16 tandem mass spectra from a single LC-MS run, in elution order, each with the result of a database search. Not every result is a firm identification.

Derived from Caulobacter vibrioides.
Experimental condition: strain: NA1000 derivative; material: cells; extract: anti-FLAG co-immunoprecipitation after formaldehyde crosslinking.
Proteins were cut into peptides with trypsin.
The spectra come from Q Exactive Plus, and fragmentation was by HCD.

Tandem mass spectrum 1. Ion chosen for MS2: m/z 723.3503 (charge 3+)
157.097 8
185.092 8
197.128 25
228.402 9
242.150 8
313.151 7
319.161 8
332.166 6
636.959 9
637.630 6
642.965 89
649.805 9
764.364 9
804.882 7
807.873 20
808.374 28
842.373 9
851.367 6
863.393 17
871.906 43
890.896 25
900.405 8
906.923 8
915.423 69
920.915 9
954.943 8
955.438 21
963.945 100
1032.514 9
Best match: AAVPSGASTGAHEANEKRDGDK [0.90]
Modified residues: none; Chemical formula: C87H142N30O35; Precursor error: +1.7 ppm; Explained intensity: 84%; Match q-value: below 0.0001; Source protein: Enolase (eno, B8GW68); Observed mass: 2167.029 Da
Assignments:
int(PS-CO)	157.097
int(PS)	185.092
int(VP)	197.128
b3	242.150
int(PSGA)	313.151
y3	319.161
y19^3+	642.965
y11^2+	649.805
y14^2+	764.364
y15^2+	807.873
y15^2+ M+1	808.374
y17-NH3^2+	863.393
y17^2+	871.906
y18-NH3^2+	906.923
y18^2+	915.423
y19-H2O^2+	954.943
y19-NH3^2+	955.438
y19^2+	963.945
y9	1032.514

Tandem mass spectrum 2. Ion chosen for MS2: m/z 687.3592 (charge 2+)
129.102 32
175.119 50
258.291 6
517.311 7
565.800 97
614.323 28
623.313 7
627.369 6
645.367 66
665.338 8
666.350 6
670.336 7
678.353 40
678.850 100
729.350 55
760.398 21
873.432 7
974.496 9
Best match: KDRVDDALNATR [0.99]
Modified residues: none; Chemical formula: C55H96N20O21; Precursor error: -1.5 ppm; Explained intensity: 87%; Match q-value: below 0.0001; Source protein: Chaperonin GroEL (groEL, B8H163); Observed mass: 1372.704 Da
Assignments:
y1	175.119
y10^2+	565.800
b5	614.323
y11^2+	623.313
y6-H2O	627.369
y6	645.367
precursor-H2O^2+	678.353
precursor-NH3^2+	678.850
b6	729.350
y7	760.398
y9	974.496

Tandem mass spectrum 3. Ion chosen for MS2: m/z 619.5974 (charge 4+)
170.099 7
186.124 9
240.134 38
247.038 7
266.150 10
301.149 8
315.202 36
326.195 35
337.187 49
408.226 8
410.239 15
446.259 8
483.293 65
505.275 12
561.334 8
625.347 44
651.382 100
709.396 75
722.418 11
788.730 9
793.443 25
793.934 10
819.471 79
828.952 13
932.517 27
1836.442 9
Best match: GKTQAPAAKVEPAPAPAAPAPAPAPAK [0.90]
Modified residues: none; Chemical formula: C112H183N31O32; Precursor error: -1.6 ppm; Explained intensity: 88%; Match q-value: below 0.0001; Source protein: Esterase lipase family protein FzeB (fzeB, A0A0H3CDE1); Observed mass: 2474.360 Da
Assignments:
b2	186.124
int(APA)	240.134
int(PAP)	266.150
int(TQA)	301.149
y3	315.202
y7^2+	326.195
int(PAPA)	337.187
int(PAPAA)	408.226
y9^2+	410.239
y5	483.293
int(PAPAPA)	505.275
b13^2+	625.347
y7	651.382
b15^2+	709.396
y8	722.418
b17^2+	793.443
y9	819.471
b18^2+	828.952

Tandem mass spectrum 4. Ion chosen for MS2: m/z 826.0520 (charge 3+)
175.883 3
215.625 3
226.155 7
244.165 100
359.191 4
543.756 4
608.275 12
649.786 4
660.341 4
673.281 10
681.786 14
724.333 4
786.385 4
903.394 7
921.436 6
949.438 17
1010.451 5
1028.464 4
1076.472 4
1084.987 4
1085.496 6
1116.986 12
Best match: TREGNDLYHEM(ox)IESNVNVDPK [0.90]
Modified residues: oxidation on M11; Chemical formula: C103H162N30O39S; Precursor error: +0.2 ppm; Explained intensity: 83%; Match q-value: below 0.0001; Source protein: ATP synthase subunit beta (atpD, Q9A2V9); Observed mass: 2475.134 Da
Assignments:
y2-H2O	226.155
y2	244.165
y3	359.191
b9^2+	543.756
b10^2+	608.275
b6	673.281
b11^2+	681.786
b7	786.385
b15^2+	903.394
a8	921.436
b8	949.438
b19^2+	1116.986

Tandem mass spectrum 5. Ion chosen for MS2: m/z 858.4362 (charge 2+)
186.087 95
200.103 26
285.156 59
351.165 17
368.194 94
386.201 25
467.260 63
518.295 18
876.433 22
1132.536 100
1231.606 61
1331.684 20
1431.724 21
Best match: ANVTVVGAQWGDEGKGK [0.90]
Modified residues: none; Chemical formula: C74H118N22O25; Precursor error: -3.5 ppm; Explained intensity: 94%; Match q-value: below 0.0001; Source protein: Adenylosuccinate synthetase (purA, B8H3C9); Observed mass: 1714.858 Da
Assignments:
b2	186.087
int(AQ)	200.103
b3	285.156
b4-H2O	368.194
b4	386.201
b5-H2O	467.260
y5	518.295
y8	876.433
y11	1132.536
y12	1231.606
y14	1431.724

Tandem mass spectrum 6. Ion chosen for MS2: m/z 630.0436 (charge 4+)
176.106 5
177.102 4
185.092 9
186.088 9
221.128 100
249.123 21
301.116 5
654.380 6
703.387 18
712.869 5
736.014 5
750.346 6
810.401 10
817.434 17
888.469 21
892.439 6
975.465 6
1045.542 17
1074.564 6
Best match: TFAGGADDYMTKPFHKDEM(ox)IAR [0.55]
Observed mass: 2516.145 Da
Assignments:
int(AGG)	186.088
a2	221.128
b2	249.123
int(GGAD)	301.116
y6	750.346
y13^2+	810.401
Probable co-eluting peptide: SPSVANPNVAFR/2 at m/z 629.83, with b2 185.092, y6 703.387, y7 817.434, y8 888.469, y10 1074.564

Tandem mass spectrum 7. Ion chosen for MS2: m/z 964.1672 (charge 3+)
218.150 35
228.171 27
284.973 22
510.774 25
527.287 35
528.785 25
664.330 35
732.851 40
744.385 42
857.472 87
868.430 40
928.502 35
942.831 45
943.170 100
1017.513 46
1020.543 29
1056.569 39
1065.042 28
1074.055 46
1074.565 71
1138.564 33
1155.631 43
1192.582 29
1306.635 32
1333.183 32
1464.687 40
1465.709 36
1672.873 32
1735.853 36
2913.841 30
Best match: KVTTNAEIAQVGTISANGDKEVGEM(ox)IAK [0.90]
Modified residues: oxidation on M25; Chemical formula: C121H208N34O45S; Precursor error: +1.5 ppm; Explained intensity: 87%; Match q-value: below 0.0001; Source protein: Chaperonin GroEL (groEL, B8H163); Observed mass: 2889.480 Da
Assignments:
y2	218.150
b2	228.171
y9^2+	510.774
b5-NH3	527.287
b10^2+	528.785
y6	664.330
y14^2+	732.851
b7	744.385
b8	857.472
y17^2+	868.430
b9	928.502
precursor-CH4SO^3+	942.831
precursor-CH4SO^3+ M+1	943.170
y20^2+	1017.513
y9	1020.543
b10	1056.569
y21-H2O^2+	1065.042
y21^2+	1074.055
y21^2+ M+1	1074.565
y22^2+	1138.564
b11	1155.631
y11	1192.582
y12	1306.635
y14	1464.687
y17	1735.853

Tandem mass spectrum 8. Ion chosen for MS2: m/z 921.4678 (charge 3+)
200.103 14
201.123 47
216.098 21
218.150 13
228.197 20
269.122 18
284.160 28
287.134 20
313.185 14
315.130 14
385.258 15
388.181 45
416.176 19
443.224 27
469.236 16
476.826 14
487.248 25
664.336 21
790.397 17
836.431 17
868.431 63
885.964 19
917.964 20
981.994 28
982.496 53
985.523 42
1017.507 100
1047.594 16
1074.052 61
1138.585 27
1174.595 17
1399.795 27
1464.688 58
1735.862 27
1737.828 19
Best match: VTTNAEIAQVGTISANGDKEVGEM(ox)IAK [0.90]
Modified residues: oxidation on M24; Chemical formula: C115H196N32O44S; Precursor error: +0.4 ppm; Explained intensity: 80%; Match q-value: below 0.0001; Source protein: Chaperonin GroEL (groEL, B8H163); Observed mass: 2761.382 Da
Assignments:
int(AQ)	200.103
b2	201.123
int(TN)	216.098
y2	218.150
int(TNA-H2O)	269.122
b3-H2O	284.160
int(TNA)	287.134
int(IAQ)	313.185
int(NAE)	315.130
int(TTNA)	388.181
int(TNAE)	416.176
b5-H2O	469.236
b5	487.248
y6	664.336
y17-CH4SO^2+	836.431
y17^2+	868.431
y18-CH4SO^2+	885.964
y18^2+	917.964
y19^2+	981.994
y19^2+ M+1	982.496
y20^2+	1017.507
y21^2+	1074.052
y22^2+	1138.585
y11-H2O	1174.595
y14	1464.688
y17	1735.862

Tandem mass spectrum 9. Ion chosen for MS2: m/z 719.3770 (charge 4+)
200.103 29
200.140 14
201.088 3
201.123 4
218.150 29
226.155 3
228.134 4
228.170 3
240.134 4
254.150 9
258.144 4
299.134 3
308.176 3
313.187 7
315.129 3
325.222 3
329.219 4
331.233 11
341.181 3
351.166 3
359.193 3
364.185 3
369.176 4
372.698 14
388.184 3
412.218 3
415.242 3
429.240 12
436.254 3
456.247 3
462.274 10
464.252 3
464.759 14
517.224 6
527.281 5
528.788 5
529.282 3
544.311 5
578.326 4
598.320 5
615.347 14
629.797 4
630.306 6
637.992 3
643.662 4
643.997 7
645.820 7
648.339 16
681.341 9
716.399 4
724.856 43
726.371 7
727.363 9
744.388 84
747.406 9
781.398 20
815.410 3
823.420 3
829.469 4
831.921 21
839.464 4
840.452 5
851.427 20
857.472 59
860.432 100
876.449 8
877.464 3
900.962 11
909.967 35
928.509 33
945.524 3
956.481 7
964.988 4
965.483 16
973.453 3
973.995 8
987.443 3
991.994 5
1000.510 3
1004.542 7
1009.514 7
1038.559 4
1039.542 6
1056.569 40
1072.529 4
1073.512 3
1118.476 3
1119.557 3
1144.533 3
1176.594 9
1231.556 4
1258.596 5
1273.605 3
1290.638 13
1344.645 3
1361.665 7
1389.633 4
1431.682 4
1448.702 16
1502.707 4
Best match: KVTTNAEIAQVGTISANGDKEVGEMIAK [0.99]
Modified residues: none; Chemical formula: C121H208N34O44S; Precursor error: -0.5 ppm; Explained intensity: 86%; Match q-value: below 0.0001; Source protein: Chaperonin GroEL (groEL, B8H163); Observed mass: 2873.479 Da
Assignments:
int(AQ)	200.103
y2-H2O	200.140
int(AE)	201.088
y2-NH3	201.123
y2	218.150
int(QV)	228.134
b2	228.170
int(KE-H2O)	240.134
int(KE)	258.144
b6^2+	308.176
int(IAQ)	313.187
int(NAE)	315.129
b3	329.219
y3	331.233
int(GTIS)	359.193
b7-NH3^2+	364.185
b7^2+	372.698
int(TTNA)	388.184
b8^2+	429.240
b9-NH3^2+	456.247
y4	462.274
b9^2+	464.759
b5-NH3	527.281
b10^2+	528.788
b5	544.311
b11^2+	578.326
b6-NH3	598.320
b6	615.347
y12^2+	645.820
y6	648.339
y13^2+	681.341
y14^2+	724.856
b7-H2O	726.371
b7-NH3	727.363
b7	744.388
y7	747.406
y15^2+	781.398
y16^2+	831.921
b8-H2O	839.464
b8-NH3	840.452
y17-H2O^2+	851.427
b8	857.472
y17^2+	860.432
y8	876.449
y18-H2O^2+	900.962
y18^2+	909.967
b9	928.509
y19-H2O^2+	964.988
y19-NH3^2+	965.483
y19^2+	973.995
y20-H2O^2+	1000.510
y9	1004.542
y20^2+	1009.514
b10-H2O	1038.559
b10-NH3	1039.542
b10	1056.569
y11	1176.594
y12-NH3	1273.605
y12	1290.638
y13-NH3	1344.645
y13	1361.665
y14-NH3	1431.682
y14	1448.702

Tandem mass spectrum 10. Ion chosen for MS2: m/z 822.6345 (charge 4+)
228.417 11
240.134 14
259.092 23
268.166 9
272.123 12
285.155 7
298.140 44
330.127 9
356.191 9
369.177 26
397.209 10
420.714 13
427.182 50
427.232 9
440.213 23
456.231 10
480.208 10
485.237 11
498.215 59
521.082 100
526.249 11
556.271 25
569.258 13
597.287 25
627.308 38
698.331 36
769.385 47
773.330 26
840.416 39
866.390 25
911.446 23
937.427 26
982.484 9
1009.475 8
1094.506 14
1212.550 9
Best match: AAAAEAAAAAAAAPAVEEAPAEEAPAAEAPAEEAAEG [0.90]
Modified residues: none; Chemical formula: C138H215N37O56; Precursor error: -0.7 ppm; Explained intensity: 65%; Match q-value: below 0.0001; Source protein: Small ribosomal subunit protein bS16 (rpsP, B8GVS9); Observed mass: 3286.509 Da
Assignments:
int(AAP)	240.134
int(PAV)	268.166
int(AAE)	272.123
b4	285.155
int(EAP)	298.140
int(EEA)	330.127
int(EAPA)	369.177
int(PAVE)	397.209
int(EEAP)	427.182
int(PAAEA)	440.213
b6	485.237
int(PAEEA)	498.215
int(PAVEE)	526.249
b7	556.271
int(PAEEAA)	569.258
int(PAVEEA)	597.287
b8	627.308
b10	769.385
y8	773.330
b11	840.416
b12	911.446
b13	982.484
y13	1212.550

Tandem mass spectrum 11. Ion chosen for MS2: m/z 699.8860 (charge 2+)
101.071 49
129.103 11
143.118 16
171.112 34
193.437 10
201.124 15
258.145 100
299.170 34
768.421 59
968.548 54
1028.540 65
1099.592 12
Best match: SLGLPYPGGPALEK [0.90]
Modified residues: none; Chemical formula: C65H103N15O19; Precursor error: +1.4 ppm; Explained intensity: 65%; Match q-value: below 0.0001; Source protein: tRNA N6-adenosine threonylcarbamoyltransferase (tsaD, Q9ABZ9); Observed mass: 1397.757 Da
Assignments:
y1-H2O	129.103
int(LG-CO)	143.118
int(LG)	171.112
b2	201.124
b3	258.145
y8	768.421
y10	1028.540

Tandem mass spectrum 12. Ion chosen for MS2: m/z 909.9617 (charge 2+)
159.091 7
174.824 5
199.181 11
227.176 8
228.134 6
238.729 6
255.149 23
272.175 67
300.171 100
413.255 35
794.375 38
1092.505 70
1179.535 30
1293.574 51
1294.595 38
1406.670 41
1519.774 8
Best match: WLIINSPSNPSGGAYSR [0.90]
Modified residues: none; Chemical formula: C81H123N23O25; Precursor error: +1.5 ppm; Explained intensity: 87%; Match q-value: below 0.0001; Source protein: Aminotransferase (CCNA_01603, A0A0H3C8I0); Observed mass: 1817.909 Da
Assignments:
W immonium	159.091
int(LI-CO)	199.181
int(LI)	227.176
int(IN)	228.134
a2	272.175
b2	300.171
b3	413.255
y8	794.375
y11	1092.505
y12	1179.535
y13	1293.574
y14	1406.670
y15	1519.774

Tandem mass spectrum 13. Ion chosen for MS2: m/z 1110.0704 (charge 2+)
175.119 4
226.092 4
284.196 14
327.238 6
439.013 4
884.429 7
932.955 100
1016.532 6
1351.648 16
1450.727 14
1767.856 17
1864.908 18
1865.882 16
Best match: LIGAPPGYVGYDEGGALTEAIR [0.90]
Modified residues: none; Chemical formula: C100H155N25O32; Precursor error: -0.3 ppm; Explained intensity: 86%; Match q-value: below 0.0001; Source protein: Chaperone protein ClpB (clpB, Q9A9T4); Observed mass: 2218.126 Da
Assignments:
y1	175.119
b3	284.196
y17^2+	884.429
y18^2+	932.955
y10	1016.532
y13	1351.648
y14	1450.727
y17	1767.856
y18	1864.908

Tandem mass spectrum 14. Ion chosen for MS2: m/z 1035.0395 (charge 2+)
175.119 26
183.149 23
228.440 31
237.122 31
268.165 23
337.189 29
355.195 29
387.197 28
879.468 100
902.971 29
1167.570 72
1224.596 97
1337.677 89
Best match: TYPLGSILGGGSSPPLNAPDR [0.90]
Modified residues: none; Chemical formula: C91H145N25O30; Precursor error: +2.7 ppm; Explained intensity: 86%; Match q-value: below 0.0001; Source protein: Glucan 1,4-beta-glucosidase (CCNA_00839, A0A0H3C7X7); Observed mass: 2068.064 Da
Assignments:
y1	175.119
a2	237.122
int(PLG)	268.165
int(PLGS)	355.195
y3	387.197
y8	879.468
y19^2+	902.971
y12	1167.570
y13	1224.596
y14	1337.677

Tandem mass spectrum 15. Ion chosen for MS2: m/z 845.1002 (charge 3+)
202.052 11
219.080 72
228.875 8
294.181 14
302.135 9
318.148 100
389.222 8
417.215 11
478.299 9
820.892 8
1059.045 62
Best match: AM(ox)VVPGSGLVKEQAEEEGLDAIFK [0.60]
Observed mass: 2532.279 Da
Assignments:
b2	219.080
y2	294.181
b3	318.148
a4	389.222
b4	417.215
y4	478.299
y20^2+	1059.045

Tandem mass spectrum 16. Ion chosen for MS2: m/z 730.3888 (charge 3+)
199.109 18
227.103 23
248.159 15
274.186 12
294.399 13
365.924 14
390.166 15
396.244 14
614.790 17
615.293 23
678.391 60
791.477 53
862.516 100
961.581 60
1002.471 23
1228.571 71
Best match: KGPAPLNLAVPEYEFLSDTK [0.90]
Modified residues: none; Chemical formula: C101H157N23O31; Precursor error: +1.4 ppm; Explained intensity: 93%; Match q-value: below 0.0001; Source protein: Ubiquinol-cytochrome c reductase iron-sulfur subunit (CCNA_00505, A0A0H3C5K1); Observed mass: 2188.145 Da
Assignments:
int(PE-CO)	199.109
int(PE)	227.103
y2	248.159
int(PEY)	390.166
b8^2+	396.244
y10^2+	614.790
y10^2+ M+1	615.293
b7	678.391
b8	791.477
b9	862.516
b10	961.581
y8	1002.471
y10	1228.571